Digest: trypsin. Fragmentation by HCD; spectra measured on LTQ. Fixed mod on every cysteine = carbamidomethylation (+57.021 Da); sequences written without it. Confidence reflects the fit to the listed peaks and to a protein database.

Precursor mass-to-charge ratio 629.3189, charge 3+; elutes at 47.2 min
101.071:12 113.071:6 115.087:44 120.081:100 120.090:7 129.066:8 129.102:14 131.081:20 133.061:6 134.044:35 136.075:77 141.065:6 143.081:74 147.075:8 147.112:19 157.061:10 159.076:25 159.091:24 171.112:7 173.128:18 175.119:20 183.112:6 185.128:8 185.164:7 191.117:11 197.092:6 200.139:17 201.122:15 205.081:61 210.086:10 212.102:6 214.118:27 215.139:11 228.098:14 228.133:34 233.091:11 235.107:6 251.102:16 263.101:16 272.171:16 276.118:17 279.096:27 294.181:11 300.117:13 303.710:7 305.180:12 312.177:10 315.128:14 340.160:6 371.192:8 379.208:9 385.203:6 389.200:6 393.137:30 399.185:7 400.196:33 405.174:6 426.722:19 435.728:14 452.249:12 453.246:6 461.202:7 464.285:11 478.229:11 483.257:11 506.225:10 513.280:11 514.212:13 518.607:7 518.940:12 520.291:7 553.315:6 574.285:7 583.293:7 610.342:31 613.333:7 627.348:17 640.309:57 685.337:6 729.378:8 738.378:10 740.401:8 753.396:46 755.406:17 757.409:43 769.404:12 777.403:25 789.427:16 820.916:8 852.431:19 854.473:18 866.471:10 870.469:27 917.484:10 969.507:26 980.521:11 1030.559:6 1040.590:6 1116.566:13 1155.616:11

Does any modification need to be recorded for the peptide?
No modifications to list.

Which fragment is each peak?
175.119	y1
312.177	y2
553.315	y4
610.342	y5
757.409	y6
379.208	y6^2
1040.590	y9
1155.616	y10
777.403	y14^2
820.916	y15^2
159.076	b2
141.065	b2-18
228.098	b3-18
315.128	b4-18
131.081	a2
300.117	int. PSD
399.185	int. PSDV
514.212	int. PSDVD
101.071	immonium Q
120.081	immonium F

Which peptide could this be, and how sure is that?
ASSSPSDVDGLIFGQIHR
P(correct): 0.99
Apparently also in the isolation window: AAFDVQYGLFK (2+), giving b2 143.081, y1 147.112, y2 294.181, b4 405.174, y4 464.285, y5 627.348, y6 755.406, y7 854.473, y9 1116.566